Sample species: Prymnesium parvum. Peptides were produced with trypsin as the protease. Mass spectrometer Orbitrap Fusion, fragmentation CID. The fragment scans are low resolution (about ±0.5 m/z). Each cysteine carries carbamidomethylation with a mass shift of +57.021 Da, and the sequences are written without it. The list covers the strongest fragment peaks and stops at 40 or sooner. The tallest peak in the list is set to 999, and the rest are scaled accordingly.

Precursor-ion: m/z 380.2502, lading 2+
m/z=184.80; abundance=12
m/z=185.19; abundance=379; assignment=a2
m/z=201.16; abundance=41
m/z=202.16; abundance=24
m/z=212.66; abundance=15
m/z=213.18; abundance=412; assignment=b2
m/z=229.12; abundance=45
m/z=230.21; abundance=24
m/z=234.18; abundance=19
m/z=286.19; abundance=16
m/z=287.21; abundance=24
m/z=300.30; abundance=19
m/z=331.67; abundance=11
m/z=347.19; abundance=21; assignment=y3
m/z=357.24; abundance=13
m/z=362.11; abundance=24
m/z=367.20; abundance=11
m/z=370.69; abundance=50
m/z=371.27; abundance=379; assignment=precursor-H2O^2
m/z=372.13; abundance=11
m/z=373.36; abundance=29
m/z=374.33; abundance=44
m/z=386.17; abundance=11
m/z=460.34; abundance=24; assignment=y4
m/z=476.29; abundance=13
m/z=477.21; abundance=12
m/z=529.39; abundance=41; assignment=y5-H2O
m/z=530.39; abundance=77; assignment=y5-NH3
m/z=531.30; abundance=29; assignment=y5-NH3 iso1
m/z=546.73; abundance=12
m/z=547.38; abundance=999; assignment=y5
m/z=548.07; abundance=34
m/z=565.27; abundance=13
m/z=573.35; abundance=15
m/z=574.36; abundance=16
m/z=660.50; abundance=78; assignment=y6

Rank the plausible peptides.
- VLSIISK - 95%

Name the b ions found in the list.
b2.

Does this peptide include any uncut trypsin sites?
Zero missed sites.

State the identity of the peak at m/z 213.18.
The peak at m/z 213.18 is the ion b2, which here means the first 2 residues (VL), charge 1+.

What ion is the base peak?
The signal at m/z 547.38 is annotated y5: the last 5 residues (SIISK), charge 1+.